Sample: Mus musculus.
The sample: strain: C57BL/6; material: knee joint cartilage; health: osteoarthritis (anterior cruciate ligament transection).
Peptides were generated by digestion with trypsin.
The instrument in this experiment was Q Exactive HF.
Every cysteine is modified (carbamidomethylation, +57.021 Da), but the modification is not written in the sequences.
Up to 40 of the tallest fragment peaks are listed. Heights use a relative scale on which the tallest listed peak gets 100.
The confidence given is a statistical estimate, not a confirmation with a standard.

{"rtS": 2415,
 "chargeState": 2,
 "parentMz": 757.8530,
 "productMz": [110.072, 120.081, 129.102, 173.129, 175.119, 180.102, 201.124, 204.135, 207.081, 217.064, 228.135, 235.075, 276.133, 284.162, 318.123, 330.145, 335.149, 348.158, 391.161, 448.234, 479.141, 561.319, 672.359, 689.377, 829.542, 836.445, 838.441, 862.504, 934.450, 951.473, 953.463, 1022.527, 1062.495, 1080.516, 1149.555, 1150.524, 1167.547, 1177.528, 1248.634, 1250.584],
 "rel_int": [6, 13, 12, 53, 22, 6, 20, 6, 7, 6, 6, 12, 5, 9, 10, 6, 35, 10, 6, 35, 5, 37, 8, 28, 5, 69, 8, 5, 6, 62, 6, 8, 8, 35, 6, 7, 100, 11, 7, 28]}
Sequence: SLM[Oxidation]SEDFQLLCR
Match confidence: 0.99
Formula: C63H103N17O22S2
Precursor mass error: +0.6 ppm
Backbone bonds with an ion: 10 of 11
Source protein: Melanotransferrin (Meltf, Q9R0R1)
Location: 247-258
Observed mass: 1513.691 Da
Order not shown by the fragments: S1-L2
What each peak is:
imm F	120.08
a2	173.13
y1	175.12
b2	201.12
int M[Oxidation]S-CO	207.08
int M[Oxidation]S-H2O	217.06
int M[Oxidation]S	235.08
int FQ	276.13
b3-CH4SO	284.16
y2-NH3	318.12
b3-H2O	330.15
y2	335.15
b3	348.16
int DFQ	391.16
y3	448.23
int M[Oxidation]SED	479.14
y4	561.32
y5	689.38
y6	836.45
y7-NH3	934.45
y7	951.47
y8-H2O	1062.50
y8	1080.52
y9-NH3	1150.52
y9	1167.55
y10-CH4SO	1250.58